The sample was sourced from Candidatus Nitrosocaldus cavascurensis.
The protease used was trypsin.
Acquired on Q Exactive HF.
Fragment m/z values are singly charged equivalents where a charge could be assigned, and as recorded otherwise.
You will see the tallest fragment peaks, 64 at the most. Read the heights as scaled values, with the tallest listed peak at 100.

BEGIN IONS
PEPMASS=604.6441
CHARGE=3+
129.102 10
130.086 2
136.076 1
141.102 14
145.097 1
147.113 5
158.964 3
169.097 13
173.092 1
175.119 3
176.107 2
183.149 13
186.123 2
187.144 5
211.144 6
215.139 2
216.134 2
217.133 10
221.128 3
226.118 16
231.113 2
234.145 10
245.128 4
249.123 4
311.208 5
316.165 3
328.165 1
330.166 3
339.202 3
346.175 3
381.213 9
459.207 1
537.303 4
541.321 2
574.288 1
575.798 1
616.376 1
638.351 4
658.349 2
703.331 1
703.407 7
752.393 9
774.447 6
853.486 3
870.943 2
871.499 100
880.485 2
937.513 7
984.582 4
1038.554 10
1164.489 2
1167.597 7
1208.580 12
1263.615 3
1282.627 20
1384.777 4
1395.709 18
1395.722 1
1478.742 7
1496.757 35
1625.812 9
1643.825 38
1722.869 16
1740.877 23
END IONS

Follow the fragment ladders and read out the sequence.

The 3+ precursor at m/z 604.6441 corresponds to a neutral mass of 1810.910 Da.

Series: y; read from: C-terminus; start: water plus a proton (19.018):
y1 147.113: +128.095 = K
y2 234.145: +87.032 = S
y3 381.213: +147.068 = F
y(n) 537.303: +156.090 = a gap (could be R, or G + V, in either order)
y(n) 638.351: +101.048 = T
y(n) 752.393: +114.042 = N
y(n) 880.485: +128.092 = K
y(n) 937.513: +57.028 = G
y(n) 1038.554: +101.041 = T
y(n) 1167.597: +129.043 = E
y(n) 1282.627: +115.030 = D
y(n) 1395.709: +113.082 = L/I
y(n) 1496.757: +101.048 = T
y(n) 1643.825: +147.068 = F
y(n) 1740.877: +97.052 = P
From the last y ion up to MH+: 71.04 = A

Beginning at a proton (1.007), read the b ions from the N-terminus:
b2 169.097: +168.090 = a gap (could be A + P, in either order)
b3 316.165: +147.068 = F

Combined: APFTLDETGKNT<gap 156.090>FSK. These steps give only the mass of each gap. Mass does not tell L from I, so L stands for either.

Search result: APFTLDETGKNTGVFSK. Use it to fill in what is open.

The gap of 156.090 is GV, calculated 156.090.
The whole peptide comes to 1810.910 Da, against 1810.910 measured.

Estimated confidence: almost certain
Fragment annotation:
147.113: y1 +K
234.145: y2 +S
381.213: y3 +F
537.303: y5 +GV
638.351: y6 +T
752.393: y7 +N
880.485: y8 +K
937.513: y9 +G
1038.554: y10 +T
1167.597: y11 +E
1282.627: y12 +D
1395.709: y13 +L
1496.757: y14 +T
1643.825: y15 +F
1740.877: y16 +P
870.943: y16^2
169.097: b2 +AP
316.165: b3 +F
129.102: y1-H2O
130.086: y1-NH3
216.134: y2-H2O
1478.742: y14-H2O
1625.812: y15-H2O
1722.869: y16-H2O
141.102: a2
186.123: int GK
187.144: int TL-CO
215.139: int TL
217.133: int PF-CO
221.128: int FT-CO
231.113: int FT-H2O
245.128: int PF
249.123: int FT
328.165: int PFT-H2O
330.166: int TLD
346.175: int PFT
459.207: int TLDE
574.288: int PFTLD
703.331: int PFTLDE